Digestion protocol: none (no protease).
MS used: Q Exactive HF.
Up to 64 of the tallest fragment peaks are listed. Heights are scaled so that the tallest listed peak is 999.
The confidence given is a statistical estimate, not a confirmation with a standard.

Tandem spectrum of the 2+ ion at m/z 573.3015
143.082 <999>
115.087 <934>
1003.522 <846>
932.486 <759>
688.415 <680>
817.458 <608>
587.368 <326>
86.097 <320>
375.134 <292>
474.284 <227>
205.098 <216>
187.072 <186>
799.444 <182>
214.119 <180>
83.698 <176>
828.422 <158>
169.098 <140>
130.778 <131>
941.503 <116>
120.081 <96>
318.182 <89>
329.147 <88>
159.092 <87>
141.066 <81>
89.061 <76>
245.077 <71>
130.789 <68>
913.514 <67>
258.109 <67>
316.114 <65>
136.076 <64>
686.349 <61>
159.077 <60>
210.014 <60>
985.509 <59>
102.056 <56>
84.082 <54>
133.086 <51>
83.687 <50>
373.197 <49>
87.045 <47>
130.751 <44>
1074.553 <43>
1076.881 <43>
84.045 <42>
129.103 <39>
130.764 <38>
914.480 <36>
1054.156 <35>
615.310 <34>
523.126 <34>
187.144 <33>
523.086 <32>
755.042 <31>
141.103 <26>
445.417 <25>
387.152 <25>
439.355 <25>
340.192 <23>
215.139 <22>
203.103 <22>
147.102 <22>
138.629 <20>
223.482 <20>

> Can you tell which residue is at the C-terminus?
Tryptophan, written W.

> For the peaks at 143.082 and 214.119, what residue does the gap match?
Observed 71.037, residue mass 71.037, matched to alanine (A).

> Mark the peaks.
- 143.08: b2
- 115.09: a2
- 1003.52: y8
- 932.49: y7
- 688.42: y5
- 817.46: y6
- 587.37: y4
- 86.10: Imm-L/I
- 474.28: y3
- 205.10: y1
- 187.07: int(AD)
- 799.44: y6-H2O
- 214.12: b3
- 828.42: b8
- 941.50: b9
- 318.18: y2
- 329.15: b4
- 159.09: Imm-W
- 245.08: int(DE)
- 913.51: a9
- 258.11: int(AAD)
- 316.11: int(ADE)
- 159.08: int(AD-CO)
- 985.51: y8-H2O
- 102.06: Imm-E
- 1074.55: y9
- 84.05: Imm-E-H2O
- 914.48: y7-H2O
- 187.14: int(TL-CO)
- 387.15: int(AADE)
- 215.14: int(TL)

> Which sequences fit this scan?
AAADETLRLW
How sure: very strong
Other possibilities: none found

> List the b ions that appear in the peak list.
b2, b3, b4, b8 and b9.